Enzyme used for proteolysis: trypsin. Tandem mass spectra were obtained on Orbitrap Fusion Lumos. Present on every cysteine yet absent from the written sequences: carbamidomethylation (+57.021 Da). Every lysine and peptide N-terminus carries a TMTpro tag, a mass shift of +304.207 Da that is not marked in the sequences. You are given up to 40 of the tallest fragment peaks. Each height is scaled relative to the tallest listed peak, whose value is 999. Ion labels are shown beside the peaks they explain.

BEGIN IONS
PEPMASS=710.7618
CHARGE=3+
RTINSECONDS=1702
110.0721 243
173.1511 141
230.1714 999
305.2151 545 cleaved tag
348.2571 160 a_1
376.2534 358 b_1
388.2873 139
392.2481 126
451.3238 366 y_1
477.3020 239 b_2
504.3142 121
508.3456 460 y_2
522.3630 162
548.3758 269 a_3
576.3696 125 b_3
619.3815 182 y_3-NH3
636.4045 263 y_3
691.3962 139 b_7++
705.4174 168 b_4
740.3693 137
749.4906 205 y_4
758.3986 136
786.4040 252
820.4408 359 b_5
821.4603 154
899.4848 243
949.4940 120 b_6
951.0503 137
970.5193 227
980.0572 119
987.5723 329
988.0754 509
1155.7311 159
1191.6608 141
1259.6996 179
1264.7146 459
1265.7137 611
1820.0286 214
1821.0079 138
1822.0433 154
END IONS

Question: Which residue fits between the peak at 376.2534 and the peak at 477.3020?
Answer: The residue matching the gap of 101.0486 is threonine (T), residue mass 101.0477.

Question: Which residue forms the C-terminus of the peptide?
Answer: The residue is lysine (K).

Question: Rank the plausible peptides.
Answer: ATVEDEKLQGK
Estimated confidence: 99%

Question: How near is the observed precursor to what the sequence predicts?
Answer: Error in ppm: +5.7 (calculated m/z 710.7577).